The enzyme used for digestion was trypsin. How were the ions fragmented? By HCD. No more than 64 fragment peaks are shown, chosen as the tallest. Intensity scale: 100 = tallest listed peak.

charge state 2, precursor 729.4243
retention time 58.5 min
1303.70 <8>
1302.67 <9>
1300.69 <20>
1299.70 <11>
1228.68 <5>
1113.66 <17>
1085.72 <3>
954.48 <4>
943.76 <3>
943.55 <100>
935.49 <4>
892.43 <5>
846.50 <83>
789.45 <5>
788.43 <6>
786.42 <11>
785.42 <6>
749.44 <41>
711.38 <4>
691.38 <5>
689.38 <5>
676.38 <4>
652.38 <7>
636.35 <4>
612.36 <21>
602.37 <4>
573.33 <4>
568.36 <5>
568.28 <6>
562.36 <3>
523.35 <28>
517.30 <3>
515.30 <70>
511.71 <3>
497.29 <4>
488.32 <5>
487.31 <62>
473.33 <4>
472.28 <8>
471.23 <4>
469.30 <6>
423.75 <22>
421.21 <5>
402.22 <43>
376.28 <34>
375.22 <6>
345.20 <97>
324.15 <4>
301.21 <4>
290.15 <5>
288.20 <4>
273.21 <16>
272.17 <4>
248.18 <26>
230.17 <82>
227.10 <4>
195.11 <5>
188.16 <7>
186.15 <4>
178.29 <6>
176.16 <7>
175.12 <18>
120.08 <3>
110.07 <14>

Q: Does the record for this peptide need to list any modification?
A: Yes, a TMT 6/10/11-plex tag on the N-terminus, deamidation on N1 and a TMT 6/10/11-plex tag on K9.

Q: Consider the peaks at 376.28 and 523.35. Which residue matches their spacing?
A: The two peaks differ by 147.07; this matches phenylalanine (F), residue mass 147.07.

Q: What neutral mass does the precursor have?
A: 1456.834 Da, i.e. (m/z − 1.00728) × 2.

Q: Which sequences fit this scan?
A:
  [TMT6plex]-N[Deamidated]GLPPPEFK[TMT6plex] (prob. 0.99)

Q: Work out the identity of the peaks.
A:
  943.55 y6
  345.20 b1
  846.50 y5
  230.17 intact tag
  515.30 b3
  487.31 a3
  402.22 b2
  749.44 y4
  376.28 y1
  523.35 y2
  423.75 y5++
  612.36 b4
  1113.66 y8
  472.28 y6++
  652.38 y3
  375.22 y4++
  568.28 int. PPPEF
  421.21 int. PPPE
  789.45 b6-NH3
  195.11 int. PP
  227.10 int. PE
  324.15 int. PPE
  471.23 int. PPEF
  497.29 b3-H2O
  120.08 Imm-F

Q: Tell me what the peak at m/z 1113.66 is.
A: m/z 1113.66 is y8: the last 8 residues (GLPPPEFK), charge 1+.